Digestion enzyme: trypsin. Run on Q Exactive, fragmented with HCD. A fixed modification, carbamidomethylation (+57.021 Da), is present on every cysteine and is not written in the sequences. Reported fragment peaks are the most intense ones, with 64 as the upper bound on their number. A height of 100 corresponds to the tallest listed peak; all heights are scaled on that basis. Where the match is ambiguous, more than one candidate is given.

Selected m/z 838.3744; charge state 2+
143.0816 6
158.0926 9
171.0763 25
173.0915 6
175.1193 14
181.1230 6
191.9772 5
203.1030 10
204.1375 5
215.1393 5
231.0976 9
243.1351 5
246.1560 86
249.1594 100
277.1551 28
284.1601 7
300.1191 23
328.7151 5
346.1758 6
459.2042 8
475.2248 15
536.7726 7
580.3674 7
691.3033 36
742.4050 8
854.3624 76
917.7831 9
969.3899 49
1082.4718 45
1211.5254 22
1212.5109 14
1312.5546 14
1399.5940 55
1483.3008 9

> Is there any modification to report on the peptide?
No.

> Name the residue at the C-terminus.
R = arginine.

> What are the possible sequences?
1. YISTELDYSENDAR: secure, 99%

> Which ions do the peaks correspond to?
249.1594 (a2); 246.1560 (y2); 854.3624 (y7); 1399.5940 (y12); 969.3899 (y8); 1082.4718 (y9); 691.3033 (y6); 277.1551 (b2); 1211.5254 (y10); 475.2248 (y4); 175.1193 (y1); 1312.5546 (y11); 203.1030 (internal-TE-CO); 158.0926 (y1-NH3); 231.0976 (internal-TE); 346.1758 (b3-H2O); 243.1351 (internal-EL); 215.1393 (internal-EL-CO)

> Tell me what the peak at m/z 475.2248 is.
The ion observed at m/z 475.2248 is y4. It represents the last 4 residues (NDAR), charge 1+.

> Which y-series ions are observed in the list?
y1, y2, y4, y6, y7, y8, y9, y10, y11 and y12.